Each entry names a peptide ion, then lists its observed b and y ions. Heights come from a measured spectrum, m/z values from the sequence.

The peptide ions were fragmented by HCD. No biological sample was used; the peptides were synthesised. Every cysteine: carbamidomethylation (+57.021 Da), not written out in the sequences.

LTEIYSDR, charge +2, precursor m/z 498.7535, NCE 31
    175.119/37 (y1)
    215.139/42 (b2)
    270.624/8 (y4++)
    290.146/6 (y2)
    327.166/8 (y5++)
    344.182/15 (b3)
    377.178/27 (y3)
    442.211/1 (y7++)
    457.266/1 (b4)
    540.241/77 (y4)
    653.325/62 (y5)
    782.368/100 (y6)
    822.388/1 (b7)
    883.416/44 (y7)

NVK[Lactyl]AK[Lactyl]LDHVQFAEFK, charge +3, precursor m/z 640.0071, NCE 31
    147.113/22 (y1)
    214.119/7 (b2)
    294.181/9 (y2)
    414.235/8 (b3)
    494.261/8 (y4)
    525.783/2 (b8++)
    617.317/4 (y10++)
    639.346/100 (b10++)
    641.329/4 (y5)
    712.880/1 (b11++)
    717.375/1 (y11++)
    752.893/19 (y12++)
    769.388/5 (y6)
    852.951/4 (y13++)
    868.456/2 (y7)
    886.454/1 (b14++)
    913.499/1 (b7)
    1005.515/2 (y8)
    1050.558/2 (b8)
    1120.542/3 (y9)
    1149.626/1 (b9)
    1233.626/2 (y10)

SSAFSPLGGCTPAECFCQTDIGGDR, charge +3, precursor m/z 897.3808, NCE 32
    175.119/100 (y1)
    246.108/19 (b3)
    347.167/8 (y3)
    393.177/20 (b4)
    404.189/34 (y4)
    517.273/37 (y5)
    632.300/30 (y6)
    733.348/51 (y7)
    747.367/4 (b8)
    813.338/29 (y14++)
    861.406/30 (y8)
    863.862/31 (y15++)
    1021.437/26 (y9)
    1162.520/12 (b12)
    1168.505/29 (y10)
    1328.536/4 (y11)
    1625.668/11 (y14)

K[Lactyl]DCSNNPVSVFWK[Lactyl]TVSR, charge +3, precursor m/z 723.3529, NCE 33
    175.119/60 (y1)
    262.151/23 (y2)
    316.150/10 (b2)
    361.219/17 (y3)
    424.735/12 (y6++)
    462.267/53 (y4)
    662.383/55 (y5)
    848.462/79 (y6)
    995.531/64 (y7)
    1094.599/25 (y8)
    1181.631/100 (y9)

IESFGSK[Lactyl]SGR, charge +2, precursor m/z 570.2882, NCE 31
    175.119/22 (y1)
    232.140/3 (y2)
    243.134/71 (b2)
    319.172/8 (y3)
    330.166/12 (b3)
    332.175/4 (y6++)
    405.709/4 (y7++)
    449.225/10 (y8++)
    483.232/6 (b9++)
    519.289/9 (y4)
    606.321/13 (y5)
    621.288/15 (b6)
    663.342/50 (y6)
    810.410/33 (y7)
    821.404/15 (b7)
    897.442/100 (y8)
    1026.485/20 (y9)

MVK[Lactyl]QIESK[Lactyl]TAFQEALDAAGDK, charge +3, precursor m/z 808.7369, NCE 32
    147.113/64 (y1)
    319.161/48 (y3)
    390.198/14 (y4)
    431.232/71 (b3)
    461.235/41 (y5)
    509.246/2 (y10++)
    559.291/24 (b4)
    576.262/65 (y6)
    595.310/7 (b9++)
    672.375/45 (b5)
    689.346/19 (y7)
    760.384/48 (y8)
    768.881/4 (y14++)
    801.417/32 (b6)
    888.450/31 (b7)
    889.426/100 (y9)
    1017.485/59 (y10)
    1164.553/60 (y11)
    1189.613/17 (b9)
    1235.590/46 (y12)
    1260.650/3 (b10)
    1336.638/11 (y13)

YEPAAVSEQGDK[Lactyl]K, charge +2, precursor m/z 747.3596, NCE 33
    147.113/8 (y1)
    293.113/31 (b2)
    347.229/47 (y2)
    390.166/3 (b3)
    432.209/1 (y7++)
    461.203/3 (b4)
    462.256/5 (y3)
    517.262/1 (y9++)
    519.277/16 (y4)
    532.240/6 (b5)
    601.307/70 (y11++)
    631.309/5 (b6)
    647.336/15 (y5)
    776.378/19 (y6)
    863.411/100 (y7)
    962.479/47 (y8)
    1033.516/65 (y9)
    1104.553/37 (y10)
    1201.606/69 (y11)

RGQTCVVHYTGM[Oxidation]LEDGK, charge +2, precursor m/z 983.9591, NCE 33
    147.113/15 (y1)
    204.134/95 (y2)
    319.161/100 (y3)
    342.188/11 (b3)
    443.236/14 (b4)
    448.204/70 (y4)
    561.288/74 (y5)
    630.301/75 (b11++)
    708.323/14 (y6)
    765.345/34 (y7)
    866.392/40 (y8)
    910.906/92 (b16++)
    1029.456/40 (y9)
    1166.515/44 (y10)
    1259.595/69 (b11)
    1265.583/10 (y11)
    1820.805/5 (b16)

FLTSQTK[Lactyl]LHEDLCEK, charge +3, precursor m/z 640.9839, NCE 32
    147.113/48 (y1)
    261.160/100 (b2)
    276.155/25 (y2)
    362.207/17 (b3)
    465.703/8 (y7++)
    549.270/5 (y4)
    664.297/9 (y5)
    1128.605/1 (b9)
    1243.599/3 (y9)
    1472.705/3 (y11)

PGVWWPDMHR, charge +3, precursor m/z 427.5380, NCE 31
    155.081/27 (b2)
    156.593/1 (y2++)
    175.119/31 (y1)
    222.113/10 (y3++)
    254.150/43 (b3)
    279.626/3 (y4++)
    312.178/21 (y2)
    328.153/44 (y5++)
    421.192/2 (y6++)
    440.229/22 (b4)
    443.218/44 (y3)
    514.232/1 (y7++)
    558.245/46 (y4)
    563.766/1 (y8++)
    592.277/2 (y9++)
    626.309/11 (b5)
    655.298/100 (y5)
    841.377/7 (y6)
    969.429/1 (b8)
    1027.457/1 (y7)

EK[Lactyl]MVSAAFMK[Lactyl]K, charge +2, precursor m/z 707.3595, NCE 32
    147.113/52 (y1)
    330.166/100 (b2)
    347.229/56 (y2)
    395.194/10 (b7++)
    461.206/33 (b3)
    468.728/7 (b8++)
    477.260/4 (y8++)
    478.269/35 (y3)
    560.275/16 (b4)
    625.338/47 (y4)
    634.307/9 (b10++)
    647.307/7 (b5)
    696.375/34 (y5)
    767.412/42 (y6)
    789.381/24 (b7)
    854.444/69 (y7)
    953.512/64 (y8)
    1084.553/62 (y9)
    1267.606/4 (b10)
    1284.669/2 (y10)

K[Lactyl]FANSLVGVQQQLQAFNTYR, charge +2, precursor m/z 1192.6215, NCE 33
    175.119/23 (y1)
    338.182/8 (y2)
    348.192/22 (b2)
    419.229/26 (b3)
    533.272/10 (b4)
    553.273/17 (y4)
    620.304/7 (b5)
    700.341/18 (y5)
    771.378/21 (y6)
    899.437/27 (y7)
    1012.521/18 (y8)
    1140.580/15 (y9)
    1268.638/27 (y10)
    1396.697/48 (y11)
    1495.765/11 (y12)
    1552.787/100 (y13)
    1651.855/37 (y14)
    1764.939/11 (y15)
    1851.971/10 (y16)

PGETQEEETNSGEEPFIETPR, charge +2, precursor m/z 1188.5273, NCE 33
    155.081/20 (b2)
    175.119/19 (y1)
    272.172/43 (y2)
    284.124/39 (b3)
    373.219/40 (y3)
    385.172/36 (b4)
    502.262/18 (y4)
    513.230/22 (b5)
    615.346/24 (y5)
    642.273/15 (b6)
    771.316/25 (b7)
    859.467/100 (y7)
    900.358/17 (b8)
    988.510/32 (y8)
    1174.574/35 (y10)
    1261.606/38 (y11)
    1375.649/34 (y12)
    1476.697/48 (y13)
    1605.739/32 (y14)
    1734.782/24 (y15)
    1863.824/16 (y16)